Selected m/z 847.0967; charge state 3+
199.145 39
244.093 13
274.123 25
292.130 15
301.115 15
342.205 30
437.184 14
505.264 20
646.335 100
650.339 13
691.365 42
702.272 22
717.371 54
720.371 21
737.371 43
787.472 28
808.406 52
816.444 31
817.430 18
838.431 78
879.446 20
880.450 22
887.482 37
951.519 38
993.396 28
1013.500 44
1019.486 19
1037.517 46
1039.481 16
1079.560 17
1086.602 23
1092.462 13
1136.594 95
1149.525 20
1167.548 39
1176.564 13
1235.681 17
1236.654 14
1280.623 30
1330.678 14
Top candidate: VVLPC(cam)SVEEYQVGQLFSVAEASK
Chance of being right: 0.90
Modifications: carbamidomethylation on C5
Molecular formula: C113H179N27O37S
Precursor error: +0.3 ppm
Share of listed intensity explained: 30%
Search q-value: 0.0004
Order taken from the database: L3-E9, Q11-V12, G13-Q14, S17-V18, A19-K23
Fragment annotation: b2 = 199.145; y5 = 505.264; y7 = 691.365; y8 = 838.431; y9 = 951.519; b9 = 1013.500; y11 = 1136.594; b10 = 1176.564

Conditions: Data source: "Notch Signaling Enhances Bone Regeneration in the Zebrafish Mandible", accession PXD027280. Biological source: Danio rerio. Sample conditions: material: regenerating mandible tissue. Digestion enzyme: trypsin. Analysis was carried out on Q Exactive HF. The peak lists were processed by MaxQuant, which moves fragments of known charge to their 1+ m/z.